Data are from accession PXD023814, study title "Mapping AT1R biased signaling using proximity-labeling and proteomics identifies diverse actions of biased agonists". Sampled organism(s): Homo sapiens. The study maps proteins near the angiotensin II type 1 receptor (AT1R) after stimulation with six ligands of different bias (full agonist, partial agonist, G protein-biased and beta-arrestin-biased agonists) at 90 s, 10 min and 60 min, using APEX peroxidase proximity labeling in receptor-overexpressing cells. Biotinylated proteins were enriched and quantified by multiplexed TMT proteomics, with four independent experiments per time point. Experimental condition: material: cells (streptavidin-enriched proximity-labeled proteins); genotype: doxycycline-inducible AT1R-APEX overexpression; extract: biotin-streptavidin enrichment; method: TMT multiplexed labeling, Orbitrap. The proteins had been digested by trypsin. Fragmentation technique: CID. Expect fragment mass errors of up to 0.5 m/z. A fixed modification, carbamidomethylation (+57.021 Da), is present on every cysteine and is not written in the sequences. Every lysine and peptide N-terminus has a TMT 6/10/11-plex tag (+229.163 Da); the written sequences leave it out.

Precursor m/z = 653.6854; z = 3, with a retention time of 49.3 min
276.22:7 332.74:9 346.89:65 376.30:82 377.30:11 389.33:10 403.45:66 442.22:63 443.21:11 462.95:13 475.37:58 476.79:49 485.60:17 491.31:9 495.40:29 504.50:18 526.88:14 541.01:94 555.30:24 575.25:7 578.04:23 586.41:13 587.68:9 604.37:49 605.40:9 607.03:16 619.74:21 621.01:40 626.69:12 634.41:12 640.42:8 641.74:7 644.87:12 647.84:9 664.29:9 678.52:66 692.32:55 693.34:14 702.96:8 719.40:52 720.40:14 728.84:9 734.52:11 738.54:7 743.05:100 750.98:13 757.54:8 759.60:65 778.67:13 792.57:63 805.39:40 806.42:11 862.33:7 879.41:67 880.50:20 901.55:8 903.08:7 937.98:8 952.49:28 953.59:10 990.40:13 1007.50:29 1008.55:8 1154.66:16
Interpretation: PDLHLFQCDEVK
Match confidence: 99%
Modifications: only the fixed ones; Chemical formula: C82[13C]8H141N19[15N]2O25S; Calculated monoisotopic mass: 1958.0337 Da; Precursor mass error: +0.3 ppm; Backbone bonds with an ion: 10 of 11; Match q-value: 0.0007; Protein match: Epidermal growth factor receptor kinase substrate 8 (EPS8, Q12929); Location: 161-172; Residues the ladder does not order: P1-D2
Peak assignments:
| m/z | ion |
|---|---|
| 346.89 | b_4^2 |
| 376.30 | y_1 |
| 377.30 | y_1 isotope |
| 403.45 | b_5^2 |
| 442.22 | b_2 |
| 443.21 | b_2 isotope |
| 475.37 | y_2 |
| 476.79 | b_6^2 |
| 495.40 | y_6-18^2 |
| 504.50 | y_6^2 |
| 541.01 | b_7^2 |
| 555.30 | b_3 |
| 578.04 | y_7^2 |
| 586.41 | y_3-18 |
| 604.37 | y_3 |
| 605.40 | y_3 isotope |
| 621.01 | b_8^2 |
| 634.41 | y_8^2 |
| 647.84 | prec-18^3 |
| 678.52 | b_9^2 |
| 692.32 | b_4 |
| 693.34 | b_4 isotope |
| 702.96 | y_9^2 |
| 719.40 | y_4 |
| 720.40 | y_4 isotope |
| 743.05 | b_10^2 |
| 759.60 | y_10^2 |
| 792.57 | b_11^2 |
| 805.39 | b_5 |
| 806.42 | b_5 isotope |
| 862.33 | y_5-17 |
| 879.41 | y_5 |
| 880.50 | y_5 isotope |
| 952.49 | b_6 |
| 953.59 | b_6 isotope |
| 1007.50 | y_6 |
| 1008.55 | y_6 isotope |
| 1154.66 | y_7 |